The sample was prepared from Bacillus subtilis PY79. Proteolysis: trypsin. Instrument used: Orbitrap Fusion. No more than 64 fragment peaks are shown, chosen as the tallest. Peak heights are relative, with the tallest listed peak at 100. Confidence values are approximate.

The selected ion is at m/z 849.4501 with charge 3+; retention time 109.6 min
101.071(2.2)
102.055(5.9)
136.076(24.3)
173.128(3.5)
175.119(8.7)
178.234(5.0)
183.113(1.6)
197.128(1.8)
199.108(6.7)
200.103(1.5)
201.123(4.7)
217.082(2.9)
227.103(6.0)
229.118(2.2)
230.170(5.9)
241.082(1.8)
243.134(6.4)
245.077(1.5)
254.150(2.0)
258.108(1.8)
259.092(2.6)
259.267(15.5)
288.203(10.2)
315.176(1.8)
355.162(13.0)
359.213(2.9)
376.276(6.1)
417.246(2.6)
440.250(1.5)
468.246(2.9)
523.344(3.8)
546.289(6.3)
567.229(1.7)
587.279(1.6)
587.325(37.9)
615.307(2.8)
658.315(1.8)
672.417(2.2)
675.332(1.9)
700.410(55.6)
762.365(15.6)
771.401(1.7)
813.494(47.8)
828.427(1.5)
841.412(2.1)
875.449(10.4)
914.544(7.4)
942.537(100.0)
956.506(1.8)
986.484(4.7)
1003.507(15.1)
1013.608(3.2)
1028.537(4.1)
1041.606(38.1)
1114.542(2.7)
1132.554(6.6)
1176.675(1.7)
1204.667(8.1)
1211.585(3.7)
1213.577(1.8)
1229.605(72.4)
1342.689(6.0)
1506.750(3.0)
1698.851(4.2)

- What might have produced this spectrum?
  1. [TMT6plex]-ELDILEVYLPEQLSEEELR: secure

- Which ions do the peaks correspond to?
  101.071 (Q immonium), 102.055 (E immonium), 136.076 (Y immonium), 173.128 (int(LS-CO)), 175.119 (y1+), 183.113 (int(LS-H2O)), 199.108 (int(PE-CO)), 201.123 (int(LS)), 217.082 (int(SE)), 227.103 (int(PE)), 229.118 (int(LD)), 230.170 (whole tag), 241.082 (int(EE-H2O)), 243.134 (int(LE)), 258.108 (int(EQ)), 259.092 (int(EE)), 288.203 (y2+), 355.162 (int(PEQ)), 359.213 (b1+), 417.246 (y3+), 468.246 (int(LPEQ)), 546.289 (y4+), 587.325 (b3+), 615.307 (y10++), 672.417 (a4+), 675.332 (y5+), 700.410 (b4+), 762.365 (y6+), 813.494 (b5+), 875.449 (y7+), 914.544 (a6+), 942.537 (b6+), 986.484 (y8-NH3+), 1003.507 (y8+), 1013.608 (a7+), 1041.606 (b7+), 1114.542 (y9-H2O+), 1132.554 (y9+), 1176.675 (a8+), 1204.667 (b8+), 1211.585 (y10-H2O+), 1229.605 (y10+), 1342.689 (y11+)

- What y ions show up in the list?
  y1, y2, y3, y4, y5, y6, y7, y8, y9, y10 and y11.

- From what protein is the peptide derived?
  Uncharacterized protein YqeY (yqeY, P54464), residues 83 to 101.